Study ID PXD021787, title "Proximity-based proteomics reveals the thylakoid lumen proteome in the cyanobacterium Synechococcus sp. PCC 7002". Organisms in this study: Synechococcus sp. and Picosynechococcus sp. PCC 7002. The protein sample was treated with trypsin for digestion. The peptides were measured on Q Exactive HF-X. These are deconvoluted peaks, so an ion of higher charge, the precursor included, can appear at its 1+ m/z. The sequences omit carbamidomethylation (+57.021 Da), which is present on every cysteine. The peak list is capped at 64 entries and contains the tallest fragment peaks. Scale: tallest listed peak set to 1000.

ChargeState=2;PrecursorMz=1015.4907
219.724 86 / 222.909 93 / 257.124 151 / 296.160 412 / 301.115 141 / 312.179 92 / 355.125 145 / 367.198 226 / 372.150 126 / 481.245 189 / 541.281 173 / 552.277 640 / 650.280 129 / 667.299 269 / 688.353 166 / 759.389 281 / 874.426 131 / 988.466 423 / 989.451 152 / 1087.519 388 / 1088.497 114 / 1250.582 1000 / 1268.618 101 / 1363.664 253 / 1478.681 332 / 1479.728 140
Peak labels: 312.179 is y2, 541.281 is y5, 688.353 is y6, 759.389 is y7, 874.426 is y8, 988.466 is y9, 1087.519 is y10, 1250.582 is y11, 1363.664 is y12, 1478.681 is y13, 296.160 is b3, 367.198 is b4, 481.245 is b5, 552.277 is b6, 667.299 is b7, 650.280 is b7-17, 257.124 is int(AAN), 301.115 is int(NAD), 372.150 is int(ANAD)
Suggested sequence: [Gln->pyro-Glu]-QLAANADIYVNDAFGTAHR (confident, 99%)
PTMs: cyclisation to pyroglutamate on the N-terminus
Elemental formula: C89H132N26O29
Matched intensity: 87%
Cleavages seen: 13 of 18
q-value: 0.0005
Source protein: Phosphoglycerate kinase (pgk, B1XNQ1)
Measured neutral mass: 2028.967 Da